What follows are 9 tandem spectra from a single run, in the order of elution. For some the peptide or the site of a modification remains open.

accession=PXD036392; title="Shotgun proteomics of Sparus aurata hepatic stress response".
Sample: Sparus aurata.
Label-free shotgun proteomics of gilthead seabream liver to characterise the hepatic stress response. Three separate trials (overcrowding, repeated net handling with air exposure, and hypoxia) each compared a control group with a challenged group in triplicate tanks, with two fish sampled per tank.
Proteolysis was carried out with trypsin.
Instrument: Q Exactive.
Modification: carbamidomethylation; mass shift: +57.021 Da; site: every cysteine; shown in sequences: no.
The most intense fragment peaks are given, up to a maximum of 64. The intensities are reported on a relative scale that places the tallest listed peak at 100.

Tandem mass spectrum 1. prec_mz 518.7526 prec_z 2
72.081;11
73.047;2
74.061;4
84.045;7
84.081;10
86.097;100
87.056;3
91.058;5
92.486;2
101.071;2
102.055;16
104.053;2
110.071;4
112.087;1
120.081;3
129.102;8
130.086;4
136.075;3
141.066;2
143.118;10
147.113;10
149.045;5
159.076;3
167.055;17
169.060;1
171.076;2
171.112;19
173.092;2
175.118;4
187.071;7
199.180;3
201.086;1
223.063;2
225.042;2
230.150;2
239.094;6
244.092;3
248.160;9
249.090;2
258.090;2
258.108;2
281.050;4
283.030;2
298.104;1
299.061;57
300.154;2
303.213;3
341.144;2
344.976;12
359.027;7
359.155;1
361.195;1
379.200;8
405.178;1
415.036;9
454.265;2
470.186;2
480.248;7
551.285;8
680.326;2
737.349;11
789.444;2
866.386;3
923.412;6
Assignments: imm(L/I) = 86.097, b2 = 171.112, imm(E) = 102.055, y7 = 737.349, imm(K-17) = 84.081, y1 = 147.113, a2 = 143.118, y2 = 248.160, y1-18 = 129.102, y5 = 551.285, y3 = 379.200, internal GE = 187.071, imm(E-18) = 84.045, y4 = 480.248, y9 = 923.412, y1-17 = 130.086, imm(T) = 74.061, internal GE-28 = 159.076, y8 = 866.386, internal GEG = 244.092, y2-18 = 230.150, y6 = 680.326, internal GEA = 258.108, b3 = 300.154, imm(M) = 104.053, internal AT = 173.092, internal ATMT = 405.178, internal EA = 201.086, internal GEAT = 359.155, internal GE-18 = 169.060
Candidate: LGEGEATMTK, 99%
Mods: none
Molecular formula: C42H73N11O17S
Bond coverage: 9 of 9
Protein: Sorting nexin (SNX5, A0A671YP77)
Precursor neutral mass: 1035.491 Da

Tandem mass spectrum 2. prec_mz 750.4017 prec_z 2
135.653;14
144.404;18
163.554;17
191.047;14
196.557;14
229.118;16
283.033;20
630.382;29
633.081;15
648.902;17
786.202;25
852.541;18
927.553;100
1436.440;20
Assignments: y9 = 927.553, y6 = 630.382, b2 = 229.118
Candidate: VEDTQPVTPVSVTK, 60%
Precursor neutral mass: 1498.789 Da

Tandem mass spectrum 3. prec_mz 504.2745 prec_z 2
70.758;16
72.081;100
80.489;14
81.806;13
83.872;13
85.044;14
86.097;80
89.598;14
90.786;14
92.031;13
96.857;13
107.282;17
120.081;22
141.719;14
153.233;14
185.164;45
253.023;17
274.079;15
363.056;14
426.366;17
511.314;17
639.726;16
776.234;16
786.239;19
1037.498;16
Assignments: imm(V) = 72.081, y4 = 511.314
Candidate: VYAYAHKR, 60%
Precursor neutral mass: 1006.534 Da

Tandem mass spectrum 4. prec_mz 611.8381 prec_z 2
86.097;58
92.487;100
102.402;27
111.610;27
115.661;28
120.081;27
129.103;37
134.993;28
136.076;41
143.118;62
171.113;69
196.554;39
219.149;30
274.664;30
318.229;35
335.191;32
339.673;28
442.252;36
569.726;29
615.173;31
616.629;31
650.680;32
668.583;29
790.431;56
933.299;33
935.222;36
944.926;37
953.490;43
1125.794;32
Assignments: b2 = 171.113, a2 = 143.118, imm(L/I) = 86.097, y8 = 790.431, y9 = 953.490, imm(Y) = 136.076, y1-18 = 129.103
Candidate: GIVYDTGGLSIK, 90%
Mods: none
Molecular formula: C55H91N13O18
Bond coverage: 3 of 11
Protein: Aminopeptidase like 1 (NPEPL1, A0A671YI76)
Precursor neutral mass: 1221.662 Da

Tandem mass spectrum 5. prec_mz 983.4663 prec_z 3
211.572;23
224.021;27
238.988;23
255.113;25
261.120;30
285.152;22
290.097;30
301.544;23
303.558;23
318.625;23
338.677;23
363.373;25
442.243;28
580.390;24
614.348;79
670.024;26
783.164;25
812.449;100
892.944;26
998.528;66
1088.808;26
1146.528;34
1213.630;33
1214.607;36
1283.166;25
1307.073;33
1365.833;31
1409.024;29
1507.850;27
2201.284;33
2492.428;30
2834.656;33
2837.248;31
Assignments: y7 = 812.449, y11 = 1213.630, y8^2+ = 442.243
Candidate: SSISLTSTGTCMDEPPARSSAEHVSRGK, 60%
Precursor neutral mass: 2947.377 Da

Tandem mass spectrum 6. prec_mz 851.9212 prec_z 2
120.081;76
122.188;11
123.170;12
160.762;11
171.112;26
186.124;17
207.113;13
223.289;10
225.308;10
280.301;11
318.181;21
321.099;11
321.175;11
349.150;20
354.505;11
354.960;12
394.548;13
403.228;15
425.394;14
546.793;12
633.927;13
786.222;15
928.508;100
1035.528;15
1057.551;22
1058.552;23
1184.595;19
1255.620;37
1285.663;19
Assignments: imm(F) = 120.081, y11 = 1255.620, b3 = 349.150, y10 = 1184.595, a2 = 207.113, y3 = 321.175
Candidate: FSNVADLDIMLYSSK, 90%
Mods: none
Molecular formula: C76H119N17O25S
Bond coverage: 4 of 14
Protein: Glycine--tRNA ligase (GARS1, A0A671WEN4)
Precursor neutral mass: 1701.828 Da
Probably co-isolated: AVFVDLEPTVIDEVR, charge 2, m/z 851.46; its peaks: b2 = 171.112, b3 = 318.181, y3 = 403.228, y8 = 928.508, y9 = 1057.551, y11 = 1285.663

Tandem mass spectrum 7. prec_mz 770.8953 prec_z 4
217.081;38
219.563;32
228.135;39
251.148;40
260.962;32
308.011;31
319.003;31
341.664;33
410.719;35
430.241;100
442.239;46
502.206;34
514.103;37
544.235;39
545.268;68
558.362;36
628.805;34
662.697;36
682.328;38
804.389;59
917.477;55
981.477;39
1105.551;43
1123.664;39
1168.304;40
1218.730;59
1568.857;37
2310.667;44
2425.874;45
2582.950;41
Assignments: y4 = 430.241, y5 = 545.268, b6 = 804.389, b7 = 917.477, y9 = 981.477, b4 = 544.235, y6 = 682.328, y11^2+ = 628.805, y6^2+ = 341.664
Candidate: EREEFLLPIYHQVAVQFADLHDTPGR, 90%
Mods: none
Molecular formula: C140H210N38O41
Bond coverage: 8 of 25
Protein: acetyl-CoA carboxylase (ACACA, A0A671UZ66)
Precursor neutral mass: 3079.552 Da

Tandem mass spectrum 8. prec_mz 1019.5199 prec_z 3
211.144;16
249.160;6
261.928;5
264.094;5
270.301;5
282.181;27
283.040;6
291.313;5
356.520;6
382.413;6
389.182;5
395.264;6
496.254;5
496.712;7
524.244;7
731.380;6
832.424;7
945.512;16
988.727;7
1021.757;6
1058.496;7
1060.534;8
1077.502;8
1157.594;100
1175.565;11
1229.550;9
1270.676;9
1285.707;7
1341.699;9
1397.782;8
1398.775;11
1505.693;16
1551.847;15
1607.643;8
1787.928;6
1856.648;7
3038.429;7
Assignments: y9 = 1157.594, internal PLA = 282.181, internal PL = 211.144, y7 = 945.512, b14 = 1505.693, y13 = 1551.847, b10 = 1175.565, y10 = 1270.676, y11 = 1341.699, y8 = 1060.534, b9-18 = 1058.496, y6 = 832.424, internal PLAI = 395.264, a2 = 249.160, y5 = 731.380
Candidate: LYPDHTYSVVSGGEPLAIPDLTWEQLR, 90%
Mods: none
Molecular formula: C140H210N34O43
Bond coverage: 9 of 26
Protein: Presequence protease, mitochondrial (PITRM1, A0A671YWV9)
Precursor neutral mass: 3055.538 Da

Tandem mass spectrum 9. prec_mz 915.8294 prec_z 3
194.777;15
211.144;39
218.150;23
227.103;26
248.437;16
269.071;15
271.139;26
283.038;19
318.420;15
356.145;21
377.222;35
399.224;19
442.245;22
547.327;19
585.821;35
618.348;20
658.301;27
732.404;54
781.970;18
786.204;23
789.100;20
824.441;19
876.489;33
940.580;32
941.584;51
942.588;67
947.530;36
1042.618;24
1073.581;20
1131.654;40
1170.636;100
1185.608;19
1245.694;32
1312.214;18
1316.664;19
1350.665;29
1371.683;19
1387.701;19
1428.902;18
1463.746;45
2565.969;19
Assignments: y7 = 732.404, b11 = 1131.654, b9 = 947.530, y3 = 377.222, b8 = 876.489, b12 = 1245.694, b3 = 271.139, y10 = 1073.581, y12 = 1316.664, y13 = 1387.701, y5 = 547.327
Candidate: AAQIELLHALANIANENNLGQGIMVK, 90%
Mods: none
Molecular formula: C119H201N35O37S
Bond coverage: 11 of 25
Protein: Eukaryotic translation initiation factor 3 subunit C (EIF3C, A0A671YKL5)
Precursor neutral mass: 2744.466 Da